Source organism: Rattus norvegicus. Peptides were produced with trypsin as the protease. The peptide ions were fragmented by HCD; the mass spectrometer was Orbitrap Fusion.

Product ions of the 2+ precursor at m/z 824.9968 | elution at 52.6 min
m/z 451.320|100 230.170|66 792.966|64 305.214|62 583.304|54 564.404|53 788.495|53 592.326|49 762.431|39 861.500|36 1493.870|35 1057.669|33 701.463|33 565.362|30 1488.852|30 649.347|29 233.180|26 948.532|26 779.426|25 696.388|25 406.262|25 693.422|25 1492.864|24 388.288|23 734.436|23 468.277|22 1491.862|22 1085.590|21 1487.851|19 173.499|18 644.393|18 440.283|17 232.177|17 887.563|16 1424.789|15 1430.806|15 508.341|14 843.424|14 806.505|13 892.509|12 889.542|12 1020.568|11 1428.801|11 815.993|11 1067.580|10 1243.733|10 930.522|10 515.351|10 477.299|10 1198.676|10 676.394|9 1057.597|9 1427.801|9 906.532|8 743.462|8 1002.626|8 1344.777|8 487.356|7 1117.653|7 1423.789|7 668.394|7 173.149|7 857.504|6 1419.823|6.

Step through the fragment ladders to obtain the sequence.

Converting the precursor at m/z 824.9968 (2+) to neutral mass gives 1647.979 Da.

Beginning at water plus a proton (19.018), read the y ions from the C-terminus:
y1 451.320: +432.302 = K(+304.21)
y2 564.404: +113.084 = L/I
y3 701.463: +137.059 = H
y4 788.495: +87.032 = S
y5 887.563: +99.068 = V
y7 1057.669: +170.106 = possibly A + V, or G + L/I (order not shown)
y? 1243.733: +186.064 = possibly W, or A + D, or E + G (order not shown)
Difference between MH+ and the last y ion: 405.25 = T with the terminal +304.21

Reading the b ions from the N-terminus, with a proton (1.007) as the start:
b1 406.262: +405.255 = T with the terminal +304.21
b2 477.299: +71.037 = A
b3 592.326: +115.027 = D
b4 649.347: +57.021 = G
b5 762.431: +113.084 = L/I
b6 861.500: +99.069 = V
b7 948.532: +87.032 = S
b8 1085.590: +137.058 = H
b9 1198.676: +113.086 = L/I
From: last b ion; to: whole peptide (MH+ - H2O); difference: 432.30 = K(+304.21)

Sequence matched: [TMTpro]-TADGIVSHLK[TMTpro] (theoretical mass 1647.981 Da). The mass differences alone cannot distinguish L from I.

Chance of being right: 99%
Peak annotations: {"y1": 451.32, "y2": 564.40, "y3": 701.46, "y4": 788.50, "y5": 887.56, "y7": 1057.67, "y9": 1243.73, "b1": 406.26, "b2": 477.30, "b3": 592.33, "b4": 649.35, "b5": 762.43, "b6": 861.50, "b7": 948.53, "b8": 1085.59, "b9": 1198.68, "b7-H2O": 930.52, "b8-H2O": 1067.58, "a5": 734.44, "a8": 1057.60, "parent-H2O++": 815.99, "whole tag": 305.21}